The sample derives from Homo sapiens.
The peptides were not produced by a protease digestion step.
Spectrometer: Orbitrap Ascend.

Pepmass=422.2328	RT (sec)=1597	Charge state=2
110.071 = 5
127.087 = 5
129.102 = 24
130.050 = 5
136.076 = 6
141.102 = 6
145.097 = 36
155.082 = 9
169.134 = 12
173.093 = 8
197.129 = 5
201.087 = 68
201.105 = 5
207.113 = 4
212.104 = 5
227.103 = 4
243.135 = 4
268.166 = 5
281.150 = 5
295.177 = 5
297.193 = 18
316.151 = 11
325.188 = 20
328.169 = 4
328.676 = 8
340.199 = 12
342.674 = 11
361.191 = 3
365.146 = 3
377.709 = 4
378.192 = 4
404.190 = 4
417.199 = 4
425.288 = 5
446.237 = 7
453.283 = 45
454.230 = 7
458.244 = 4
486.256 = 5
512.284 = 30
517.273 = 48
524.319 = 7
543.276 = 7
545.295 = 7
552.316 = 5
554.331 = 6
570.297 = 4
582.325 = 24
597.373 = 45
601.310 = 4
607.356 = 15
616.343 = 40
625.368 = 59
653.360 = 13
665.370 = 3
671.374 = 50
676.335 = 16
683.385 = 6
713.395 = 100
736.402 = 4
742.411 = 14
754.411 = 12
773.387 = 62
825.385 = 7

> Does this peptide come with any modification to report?
Negative.

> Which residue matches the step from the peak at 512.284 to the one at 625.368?
gap=113.084; residue=leucine or isoleucine (L/I); residue mass=113.084

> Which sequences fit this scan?
TAKGPGLEA (confidence 99%)

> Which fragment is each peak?
a2 at 145.097, b2-H2O at 155.082, b2 at 173.093, y2-H2O at 201.087, int(GPG) at 212.104, int(PGL) at 268.166, int(GPGL) at 325.188, b4-H2O at 340.199, b8^2 at 377.709, y5 at 486.256, b6 at 512.284, y6 at 543.276, a7 at 597.373, b7-H2O at 607.356, b7 at 625.368, y7-H2O at 653.360, y7 at 671.374, b8-H2O at 736.402, y8 at 742.411, b8 at 754.411

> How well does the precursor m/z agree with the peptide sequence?
The computed m/z is 422.2322; the error is therefore +1.5 ppm.

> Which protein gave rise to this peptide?
Filamin-B (FLNB, O75369), residues 358 to 366.

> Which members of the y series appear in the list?
y5, y6, y7 and y8.

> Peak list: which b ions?
b2, b6, b7 and b8.